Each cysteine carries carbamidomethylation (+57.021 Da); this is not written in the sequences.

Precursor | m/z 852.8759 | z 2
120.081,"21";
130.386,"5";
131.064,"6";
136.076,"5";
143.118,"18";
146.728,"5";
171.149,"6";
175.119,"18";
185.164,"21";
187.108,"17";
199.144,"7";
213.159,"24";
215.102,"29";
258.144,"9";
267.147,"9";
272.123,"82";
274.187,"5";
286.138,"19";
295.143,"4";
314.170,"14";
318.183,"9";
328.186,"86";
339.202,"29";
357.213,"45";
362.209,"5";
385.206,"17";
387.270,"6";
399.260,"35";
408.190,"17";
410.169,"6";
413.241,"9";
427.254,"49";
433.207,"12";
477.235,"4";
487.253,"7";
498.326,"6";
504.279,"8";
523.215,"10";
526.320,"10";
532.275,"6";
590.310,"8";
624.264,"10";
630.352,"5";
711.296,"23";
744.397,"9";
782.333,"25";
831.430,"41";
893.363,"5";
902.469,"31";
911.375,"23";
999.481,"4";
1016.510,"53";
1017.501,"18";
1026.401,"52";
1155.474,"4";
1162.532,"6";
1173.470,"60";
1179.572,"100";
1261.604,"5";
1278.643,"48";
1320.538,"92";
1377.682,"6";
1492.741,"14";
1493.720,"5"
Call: VDGIFFDEASTDCTK, probability 0.99
Mods: only the fixed ones
Monoisotopic mass: 1703.7349 Da
Matched intensity: 44%
Neutral mass: 1703.737 Da
Order taken from the database: V1-D2, C13-K15
Peaks accounted for:
120.081 → imm(F)
187.108 → a2
215.102 → b2
272.123 → b3
286.138 → DGI internal
318.183 → GIF internal
357.213 → a4
385.206 → b4
408.190 → y3
410.169 → FFD internal
433.207 → DGIF internal
504.279 → a5
523.215 → y4
532.275 → b5
624.264 → y5
711.296 → y6
782.333 → y7
893.363 → y8-H2O
911.375 → y8
1026.401 → y9
1173.470 → y10
1320.538 → y11
Probably mixed in: VLDVVYNASNNELVR [z=2] - y1 175.119, b2 213.159, y2 274.187, b3 328.186, y3 387.270, b4 427.254, b5 526.320, y5 630.352, y6 744.397, y7 831.430, y8 902.469, y9 1016.510, y10 1179.572, y11 1278.643, y13 1492.741

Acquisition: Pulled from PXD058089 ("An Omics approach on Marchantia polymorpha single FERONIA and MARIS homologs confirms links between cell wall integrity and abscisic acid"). The analysed material came from Marchantia polymorpha. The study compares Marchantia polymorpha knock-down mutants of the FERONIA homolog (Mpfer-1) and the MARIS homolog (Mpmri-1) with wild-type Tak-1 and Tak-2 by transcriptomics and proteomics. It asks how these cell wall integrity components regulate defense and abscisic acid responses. Sample details: run type: fraction series; material: thallus with rhizoids; pooled conditions: Tak-1, Tak-2, Mpfer-1, Mpmri-1; extract: strong cation exchange fractionation; fraction: SCX fraction 5. The proteins had been digested by trypsin. Instrument: Q Exactive Plus (fragmentation by HCD).